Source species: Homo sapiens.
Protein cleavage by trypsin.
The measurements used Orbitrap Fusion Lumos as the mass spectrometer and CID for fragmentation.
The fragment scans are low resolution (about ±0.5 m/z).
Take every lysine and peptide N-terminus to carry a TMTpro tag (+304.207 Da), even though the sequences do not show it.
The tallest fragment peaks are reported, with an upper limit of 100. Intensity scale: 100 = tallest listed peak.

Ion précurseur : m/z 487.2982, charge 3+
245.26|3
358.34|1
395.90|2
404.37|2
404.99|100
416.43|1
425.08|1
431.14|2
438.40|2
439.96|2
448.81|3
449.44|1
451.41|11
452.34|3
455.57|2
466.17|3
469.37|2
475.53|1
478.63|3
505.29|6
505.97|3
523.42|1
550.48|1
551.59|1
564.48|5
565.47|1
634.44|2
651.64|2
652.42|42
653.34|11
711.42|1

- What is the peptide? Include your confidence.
  FTVPM[Oxidation]LK
Chance of being right: 0.98
Lower-ranked matches: none

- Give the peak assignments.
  {"y(4)²⁺": 404.99, "b(5)²⁺": 448.81, "y(1)": 451.41, "y(2)": 564.48, "y(2) isotope": 565.47, "b(3)-H2O": 634.44, "b(3)": 652.42, "b(3) isotope": 653.34}

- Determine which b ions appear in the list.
  b3 and b5.

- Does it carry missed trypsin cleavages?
  None were missed.

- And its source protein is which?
  X-ray repair cross-complementing protein 6 (XRCC6, P12956), residues 576 to 582.